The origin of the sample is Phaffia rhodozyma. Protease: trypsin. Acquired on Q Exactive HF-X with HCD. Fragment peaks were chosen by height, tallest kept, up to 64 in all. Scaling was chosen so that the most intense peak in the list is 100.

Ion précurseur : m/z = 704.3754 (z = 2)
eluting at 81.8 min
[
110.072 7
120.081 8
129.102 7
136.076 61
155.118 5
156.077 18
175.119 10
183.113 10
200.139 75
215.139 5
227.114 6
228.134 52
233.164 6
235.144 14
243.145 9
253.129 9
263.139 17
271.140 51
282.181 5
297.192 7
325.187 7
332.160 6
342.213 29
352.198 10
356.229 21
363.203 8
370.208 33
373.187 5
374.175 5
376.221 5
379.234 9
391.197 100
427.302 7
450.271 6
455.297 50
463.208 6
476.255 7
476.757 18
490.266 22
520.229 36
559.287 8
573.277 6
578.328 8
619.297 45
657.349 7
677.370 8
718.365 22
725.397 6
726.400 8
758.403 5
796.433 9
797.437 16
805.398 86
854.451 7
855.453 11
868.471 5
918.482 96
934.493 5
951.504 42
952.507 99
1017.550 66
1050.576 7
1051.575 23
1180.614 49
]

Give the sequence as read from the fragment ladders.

The precursor ion at m/z 704.3754 carries charge 2+, so its neutral mass is 1406.736 Da.

Here is the y series, read from the C-terminus and starting from water plus a proton (19.018):
y1 175.119: +156.101 = R
y(n) 463.208: +288.089 = a gap consistent with C(+57.02) + Q
y(n) 520.229: +57.021 = G
y(n) 619.297: +99.068 = V
y(n) 718.365: +99.068 = V
y(n) 805.398: +87.033 = S
y(n) 918.482: +113.084 = L/I
y(n) 1017.550: +99.068 = V
y(n) 1180.614: +163.064 = Y
Remaining mass between the last y ion and MH+: 227.13 = a gap consistent with A + R, or L/I + N, or Q + V

b series from the N-terminal end, starting value H+ (1.007):
b2 228.134: +227.127 = a gap consistent with A + R, or L/I + N, or Q + V
b3 391.197: +163.063 = Y
b4 490.266: +99.069 = V

Result: {227.127}YVLSVVG{288.089}R, incomplete where a mass is shown. Mass does not tell L from I, so L stands for either.

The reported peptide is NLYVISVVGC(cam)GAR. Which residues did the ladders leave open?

NL accounts for the 227.127 gap (calc. 227.127).
C(cam)GA accounts for the 288.089 gap (calc. 288.089).
Calculated mass 1406.734 Da; observed 1406.736 Da.

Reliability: 99%
What each peak is:
136.076 → imm(Y)
175.119 → y1+
200.139 → a2+
228.134 → b2+
235.144 → internal YV-CO
263.139 → internal YV
363.203 → a3+
373.187 → b3-H2O+
374.175 → b3-NH3+
376.221 → internal LYV
391.197 → b3+
463.208 → y4+
490.266 → b4+
520.229 → y5+
619.297 → y6+
718.365 → y7+
805.398 → y8+
918.482 → y9+
1017.550 → y10+
1180.614 → y11+